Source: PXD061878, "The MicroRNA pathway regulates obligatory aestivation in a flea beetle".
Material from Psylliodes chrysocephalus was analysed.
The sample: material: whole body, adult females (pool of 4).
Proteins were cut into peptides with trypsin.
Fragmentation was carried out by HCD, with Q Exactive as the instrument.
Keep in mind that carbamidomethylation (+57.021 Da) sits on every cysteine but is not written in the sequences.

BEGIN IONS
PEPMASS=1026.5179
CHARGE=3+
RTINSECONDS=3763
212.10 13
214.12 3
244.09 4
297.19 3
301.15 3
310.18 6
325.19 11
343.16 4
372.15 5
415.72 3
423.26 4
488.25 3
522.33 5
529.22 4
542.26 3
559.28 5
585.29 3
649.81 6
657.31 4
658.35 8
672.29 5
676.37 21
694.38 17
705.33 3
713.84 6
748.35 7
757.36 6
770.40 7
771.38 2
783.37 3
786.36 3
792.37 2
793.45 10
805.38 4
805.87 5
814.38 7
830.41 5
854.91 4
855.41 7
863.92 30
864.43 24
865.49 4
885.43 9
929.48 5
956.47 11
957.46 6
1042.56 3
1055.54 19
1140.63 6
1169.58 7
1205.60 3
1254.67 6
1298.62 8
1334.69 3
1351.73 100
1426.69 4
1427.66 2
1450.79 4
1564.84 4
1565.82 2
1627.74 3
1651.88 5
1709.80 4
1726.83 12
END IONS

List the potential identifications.
VAGDGEKIDAVNEQSNVPNIYAVGDVLYK
Estimated probability: 0.99
Runners-up: none

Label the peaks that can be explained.
y_2 310.18
y_3 423.26
y_4 522.33
y_6 694.38
y_7 793.45
y_10 1140.63
y_11 1254.67
y_12 1351.73
y_12++ 676.37
y_13 1450.79
y_14 1564.84
y_15 1651.88
b_4 343.16
b_6 529.22
b_8 770.40
b_9 885.43
b_10 956.47
b_11 1055.54
b_12 1169.58
b_12++ 585.29
b_13 1298.62
b_13++ 649.81
b_14 1426.69
b_14++ 713.84
b_15++ 757.36
b_16 1627.74
b_16++ 814.38
b_17 1726.83
b_17++ 863.92
y_12-NH3 1334.69
b_14-NH3++ 705.33
b_15-H2O++ 748.35
b_16-H2O++ 805.38
b_16-NH3++ 805.87
b_17-NH3 1709.80
b_17-H2O++ 854.91
b_17-NH3++ 855.41
internal PN 212.10
internal VN 214.12
internal NE 244.09
internal SNV 301.15
internal PNI 325.19
internal NEQ 372.15
internal PNIY 488.25

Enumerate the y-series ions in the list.
y2, y3, y4, y6, y7, y10, y11, y12, y13, y14 and y15.

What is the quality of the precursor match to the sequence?
Calculated m/z: 1026.5190; error: -1.1 ppm.

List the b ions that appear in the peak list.
b4, b6, b8, b9, b10, b11, b12, b13, b14, b15, b16 and b17.

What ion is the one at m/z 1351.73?
The ion observed at m/z 1351.73 is y_12. It represents the last 12 residues (PNIYAVGDVLYK), charge 1+.